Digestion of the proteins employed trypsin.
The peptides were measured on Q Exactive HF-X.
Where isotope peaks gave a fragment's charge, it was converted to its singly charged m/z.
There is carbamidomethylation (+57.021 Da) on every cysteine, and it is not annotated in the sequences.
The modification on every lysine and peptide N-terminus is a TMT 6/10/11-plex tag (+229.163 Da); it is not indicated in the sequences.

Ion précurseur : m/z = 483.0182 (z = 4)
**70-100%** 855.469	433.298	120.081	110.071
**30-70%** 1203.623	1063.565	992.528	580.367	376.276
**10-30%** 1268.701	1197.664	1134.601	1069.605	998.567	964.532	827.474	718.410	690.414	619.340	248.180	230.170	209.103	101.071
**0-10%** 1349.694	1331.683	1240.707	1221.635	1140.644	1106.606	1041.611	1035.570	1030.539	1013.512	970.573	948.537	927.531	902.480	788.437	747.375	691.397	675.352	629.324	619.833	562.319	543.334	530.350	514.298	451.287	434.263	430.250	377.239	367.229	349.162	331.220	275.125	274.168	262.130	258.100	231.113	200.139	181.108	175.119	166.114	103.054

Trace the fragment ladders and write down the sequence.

The precursor is at m/z 483.0182, its charge is 4+, and its neutral mass is 1928.044 Da.

From a start of water plus a proton (19.018), the y ions read from the C-terminal end:
y1 376.276: +357.258 = K(+229.16)
y2 433.298: +57.022 = G
y3 580.367: +147.069 = F
Delta (MH+ - last y): 1348.68 = an unassigned stretch

From the N-terminus, the b series, with one proton (1.007) as its origin:
b1 377.239: +376.232 = F with the terminal +229.16
b2 434.263: +57.024 = G
b3 562.319: +128.056 = Q
b4 619.340: +57.021 = G
b5 718.410: +99.070 = V
b6 855.469: +137.059 = H
b7 992.528: +137.059 = H
b8 1063.565: +71.037 = A
b9 1134.601: +71.036 = A
b10 1221.635: +87.034 = S
b11 1349.694: +128.059 = Q
From: last b ion; to: whole peptide (MH+ - H2O); difference: 561.35 = an unassigned stretch

The matched peptide reads FGQGVHHAASQFGK and has a calculated mass of 1928.042 Da.

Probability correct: 99%
Annotated peaks: Q immonium (101.071) | H immonium (110.071) | F immonium (120.081) | internal HA-CO (181.108) | internal HA (209.103) | tag ion (230.170) | internal HH (275.125) | y1 (376.276) | b1 (377.239) | y2 (433.298) | b2 (434.263) | b3 (562.319) | y3 (580.367) | b4 (619.340) | b11²⁺ (675.352) | y4-H2O (690.414) | y4-NH3 (691.397) | b5 (718.410) | a6 (827.474) | b6 (855.469) | a7 (964.532) | b7 (992.528) | a8 (1035.570) | b8 (1063.565) | a9 (1106.606) | b9 (1134.601) | b10-H2O (1203.623) | b10 (1221.635) | b11-H2O (1331.683) | b11 (1349.694)